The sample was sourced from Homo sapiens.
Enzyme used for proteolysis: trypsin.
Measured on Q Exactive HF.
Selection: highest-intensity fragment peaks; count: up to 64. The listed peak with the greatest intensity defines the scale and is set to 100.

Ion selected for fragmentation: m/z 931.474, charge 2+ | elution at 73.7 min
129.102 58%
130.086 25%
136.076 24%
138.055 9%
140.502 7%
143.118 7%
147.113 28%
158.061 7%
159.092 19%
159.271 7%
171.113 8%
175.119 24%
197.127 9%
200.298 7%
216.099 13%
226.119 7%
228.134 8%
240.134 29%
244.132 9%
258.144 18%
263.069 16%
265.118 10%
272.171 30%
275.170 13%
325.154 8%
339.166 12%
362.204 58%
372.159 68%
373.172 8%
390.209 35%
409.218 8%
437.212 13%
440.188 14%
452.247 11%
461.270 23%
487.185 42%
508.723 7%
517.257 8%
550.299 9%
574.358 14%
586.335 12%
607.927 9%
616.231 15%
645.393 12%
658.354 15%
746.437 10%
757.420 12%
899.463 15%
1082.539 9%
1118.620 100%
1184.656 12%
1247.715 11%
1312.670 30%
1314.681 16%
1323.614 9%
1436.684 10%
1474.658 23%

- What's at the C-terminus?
  That is lysine (K).

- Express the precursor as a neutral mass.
  Using (m/z − 1.00728) × 2, the mass is 1860.933 Da.

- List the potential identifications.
  [Gln->pyro-Glu]-QLM[Oxidation]DEKPQFTALVSQK (prob. 99%)

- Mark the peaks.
  m/z 147.113: y1
m/z 275.170: y2
m/z 362.204: y3
m/z 461.270: y4
m/z 574.358: y5
m/z 645.393: y6
m/z 746.437: y7
m/z 1118.620: y10
m/z 372.159: b3
m/z 487.185: b4
m/z 616.231: b5
m/z 129.102: y1-H2O
m/z 130.086: y1-NH3
m/z 258.144: y2-NH3
m/z 197.127: a2
m/z 216.099: internal-SQ
m/z 226.119: internal-PQ
m/z 263.069: internal-M[Oxidation]D
m/z 373.172: internal-DEK
m/z 658.354: internal-PQFTAL

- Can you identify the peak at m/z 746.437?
  m/z 746.437 corresponds to y7, i.e. the last 7 residues (TALVSQK), charge 1+.

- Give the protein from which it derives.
  Spectrin beta chain, erythrocytic (SPTB, P11277), residues 1338 to 1353.